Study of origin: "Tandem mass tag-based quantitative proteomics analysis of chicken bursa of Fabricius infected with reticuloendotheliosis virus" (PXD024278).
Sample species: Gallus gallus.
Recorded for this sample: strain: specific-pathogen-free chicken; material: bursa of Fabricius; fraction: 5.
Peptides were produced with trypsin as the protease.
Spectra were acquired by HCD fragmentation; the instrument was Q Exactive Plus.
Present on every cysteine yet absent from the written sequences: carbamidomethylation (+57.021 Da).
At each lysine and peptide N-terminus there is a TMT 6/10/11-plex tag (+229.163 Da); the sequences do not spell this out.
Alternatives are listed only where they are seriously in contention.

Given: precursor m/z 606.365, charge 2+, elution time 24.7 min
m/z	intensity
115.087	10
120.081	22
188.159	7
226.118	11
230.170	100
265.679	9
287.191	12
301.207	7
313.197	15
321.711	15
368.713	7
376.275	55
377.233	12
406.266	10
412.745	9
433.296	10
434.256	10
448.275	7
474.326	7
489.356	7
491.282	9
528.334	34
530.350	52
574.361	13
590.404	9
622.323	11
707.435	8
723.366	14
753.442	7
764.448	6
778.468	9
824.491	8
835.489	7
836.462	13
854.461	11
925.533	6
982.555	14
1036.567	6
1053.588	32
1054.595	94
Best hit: GFGMTLK
Reliability: 99%
Also possible: none in contention
Mods: only the fixed ones
Chemical formula: C50[13C]8H96N10[15N]2O13S
Theoretical neutral mass: 1210.7150 Da
Share of listed intensity explained: 41%
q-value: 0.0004
Organism: Gallus gallus
Observed mass: 1210.715 Da
Peak identities:
115.087	10	unknown
120.081	22	imm. F
188.159	7	unknown
226.118	11	unknown
230.170	100	tag ion
265.679	9	unknown
287.191	12	b1
301.207	7	unknown
313.197	15	unknown
321.711	15	unknown
368.713	7	unknown
376.275	55	y1
377.233	12	unknown
406.266	10	a2
412.745	9	unknown
433.296	10	unknown
434.256	10	b2
448.275	7	unknown
474.326	7	unknown
489.356	7	y2
491.282	9	b3
528.334	34	unknown
530.350	52	unknown
574.361	13	unknown
590.404	9	y3
622.323	11	b4
707.435	8	unknown
723.366	14	b5
753.442	7	unknown
764.448	6	unknown
778.468	9	y5
824.491	8	unknown
835.489	7	unknown
836.462	13	b6
854.461	11	unknown
925.533	6	y6
982.555	14	unknown
1036.567	6	unknown
1053.588	32	unknown
1054.595	94	unknown